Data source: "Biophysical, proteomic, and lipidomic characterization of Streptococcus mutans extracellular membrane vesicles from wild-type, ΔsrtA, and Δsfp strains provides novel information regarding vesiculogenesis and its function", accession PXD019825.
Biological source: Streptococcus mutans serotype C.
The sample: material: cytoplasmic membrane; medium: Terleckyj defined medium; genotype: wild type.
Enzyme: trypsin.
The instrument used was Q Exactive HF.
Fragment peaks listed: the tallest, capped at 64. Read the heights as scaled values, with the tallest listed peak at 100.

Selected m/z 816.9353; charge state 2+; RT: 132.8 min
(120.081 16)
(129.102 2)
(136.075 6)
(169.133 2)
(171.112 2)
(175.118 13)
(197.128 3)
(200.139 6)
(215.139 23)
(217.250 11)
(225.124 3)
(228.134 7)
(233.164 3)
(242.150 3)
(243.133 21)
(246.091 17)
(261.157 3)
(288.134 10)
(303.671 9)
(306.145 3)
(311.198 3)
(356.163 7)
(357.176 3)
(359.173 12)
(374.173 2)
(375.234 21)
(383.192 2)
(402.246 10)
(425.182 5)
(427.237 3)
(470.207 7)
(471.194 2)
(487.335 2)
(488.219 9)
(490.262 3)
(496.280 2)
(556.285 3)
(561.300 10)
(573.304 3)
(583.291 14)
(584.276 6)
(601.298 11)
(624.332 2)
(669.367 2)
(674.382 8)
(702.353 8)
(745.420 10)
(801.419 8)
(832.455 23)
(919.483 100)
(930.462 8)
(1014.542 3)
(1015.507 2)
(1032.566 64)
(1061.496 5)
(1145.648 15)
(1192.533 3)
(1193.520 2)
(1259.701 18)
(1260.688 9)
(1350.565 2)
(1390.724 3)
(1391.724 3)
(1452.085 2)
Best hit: ELMNLISSAIADSLR [confident]
Monoisotopic mass: 1631.8553 Da; Precursor error: +0.5 ppm; Intensity explained: 74%; Bonds covered: 12 of 14; Source protein: DNA mismatch repair protein MutL (mutL, A0AAX1K1X2); Organism: Streptococcus mutans; Observed mass: 1631.856 Da; Order not fixed by the main ion series: E1-L2, S13-L14
Fragment matches: 175.118 is y1 | 200.139 is internal NL-CO | 215.139 is a2 | 225.124 is b2-H2O | 228.134 is internal NL | 243.133 is b2 | 246.091 is internal MN | 356.163 is b3-H2O | 359.173 is internal LMN | 374.173 is b3 | 375.234 is y3 | 470.207 is b4-H2O | 471.194 is b4-NH3 | 488.219 is b4 | 490.262 is y4 | 561.300 is y5 | 573.304 is a5 | 583.291 is b5-H2O | 584.276 is b5-NH3 | 601.298 is b5 | 674.382 is y6 | 745.420 is y7 | 801.419 is b7 | 832.455 is y8 | 919.483 is y9 | 1032.566 is y10 | 1145.648 is y11 | 1259.701 is y12 | 1390.724 is y13 | 1391.724 is y13 isotope